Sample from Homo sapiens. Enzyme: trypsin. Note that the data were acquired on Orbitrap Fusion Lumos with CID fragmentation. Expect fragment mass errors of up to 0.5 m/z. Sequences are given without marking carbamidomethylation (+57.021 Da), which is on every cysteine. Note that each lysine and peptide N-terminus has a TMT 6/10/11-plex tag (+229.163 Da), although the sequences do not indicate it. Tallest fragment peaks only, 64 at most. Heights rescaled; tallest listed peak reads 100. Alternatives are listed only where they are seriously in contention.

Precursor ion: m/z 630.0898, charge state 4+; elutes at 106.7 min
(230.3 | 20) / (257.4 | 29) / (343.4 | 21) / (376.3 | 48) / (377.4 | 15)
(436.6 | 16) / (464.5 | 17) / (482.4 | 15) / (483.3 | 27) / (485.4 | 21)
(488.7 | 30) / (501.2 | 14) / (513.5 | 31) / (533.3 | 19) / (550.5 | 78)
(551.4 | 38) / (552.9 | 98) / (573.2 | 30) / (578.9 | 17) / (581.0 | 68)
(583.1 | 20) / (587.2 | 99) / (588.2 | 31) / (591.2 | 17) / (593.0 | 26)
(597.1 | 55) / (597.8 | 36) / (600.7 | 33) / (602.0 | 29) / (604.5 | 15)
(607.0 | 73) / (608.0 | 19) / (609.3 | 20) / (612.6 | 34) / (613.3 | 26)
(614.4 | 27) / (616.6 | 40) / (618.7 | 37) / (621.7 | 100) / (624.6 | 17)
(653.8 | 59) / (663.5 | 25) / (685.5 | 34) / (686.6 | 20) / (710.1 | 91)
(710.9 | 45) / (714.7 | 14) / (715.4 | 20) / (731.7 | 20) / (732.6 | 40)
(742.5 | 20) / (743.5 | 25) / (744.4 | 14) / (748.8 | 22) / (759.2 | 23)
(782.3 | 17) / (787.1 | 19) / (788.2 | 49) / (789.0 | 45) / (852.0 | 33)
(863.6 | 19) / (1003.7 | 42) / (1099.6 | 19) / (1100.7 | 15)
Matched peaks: [(257.4, "y2^2"), (343.4, "y4^2"), (376.3, "y1"), (377.4, "y1+i"), (485.4, "b3"), (488.7, "y10^3"), (513.5, "y2"), (593.0, "y13^3"), (597.1, "b9^2"), (607.0, "y8^2"), (653.8, "b10^2"), (663.5, "y9^2"), (685.5, "y4"), (710.1, "b11^2"), (742.5, "b5"), (1099.6, "y7"), (1100.7, "y7+i")]
Top candidate: ALAQEQGQHLIPWMGDHK
ID confidence: confident
Calculated mass: 2516.3364 Da
Explained intensity: 29%
Backbone bonds with an ion: 9 of 17
From protein: Splicing factor, suppressor of white-apricot homolog (SFSWAP, Q12872)
Residues: 51-68
Organism: Homo sapiens
Observed mass: 2516.330 Da